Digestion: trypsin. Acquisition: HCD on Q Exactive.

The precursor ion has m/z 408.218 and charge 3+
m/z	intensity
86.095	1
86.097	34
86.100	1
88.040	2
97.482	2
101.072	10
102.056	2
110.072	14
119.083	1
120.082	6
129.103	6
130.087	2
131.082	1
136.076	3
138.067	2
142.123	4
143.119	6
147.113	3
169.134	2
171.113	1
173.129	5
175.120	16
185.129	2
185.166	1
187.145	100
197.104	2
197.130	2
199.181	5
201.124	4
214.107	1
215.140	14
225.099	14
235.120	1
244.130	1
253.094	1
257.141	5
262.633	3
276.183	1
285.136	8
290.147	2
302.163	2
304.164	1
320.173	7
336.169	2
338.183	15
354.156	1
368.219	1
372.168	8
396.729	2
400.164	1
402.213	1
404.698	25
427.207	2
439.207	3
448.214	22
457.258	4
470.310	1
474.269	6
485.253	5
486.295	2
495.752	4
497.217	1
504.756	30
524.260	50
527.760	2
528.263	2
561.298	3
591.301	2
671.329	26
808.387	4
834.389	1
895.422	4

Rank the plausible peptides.
TLVTHFPHDR
Confidence: confident, 99%
Not ruled out: nothing close

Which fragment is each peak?
187.145: a2
524.260: y4
86.097: immonium L/I
504.756: y8 2+
671.329: y5
404.698: y6 2+
175.120: y1
338.183: internal VTH
215.140: b2
110.072: immonium H
225.099: internal HD-CO
285.136: internal HF
320.173: internal VTH-H2O
120.082: immonium F
485.253: internal VTHF
257.141: internal HF-CO
173.129: internal VT-CO
201.124: internal VT
495.752: y8-H2O 2+
808.387: y6
262.633: y4 2+
561.298: y9 2+
290.147: y2
197.130: b2-H2O
427.207: y3
336.169: y5 2+
88.040: immonium D
214.107: y3 2+
253.094: internal HD
235.120: internal PH
497.217: internal FPHD
402.213: parent-H2O 3+

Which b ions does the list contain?
b2.

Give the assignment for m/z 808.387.
The signal at m/z 808.387 corresponds to y6, namely the last 6 residues (HFPHDR), charge 1+.

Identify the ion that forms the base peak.
Identity of m/z 187.145: a2 - the first 2 residues (TL), charge 1+, minus CO.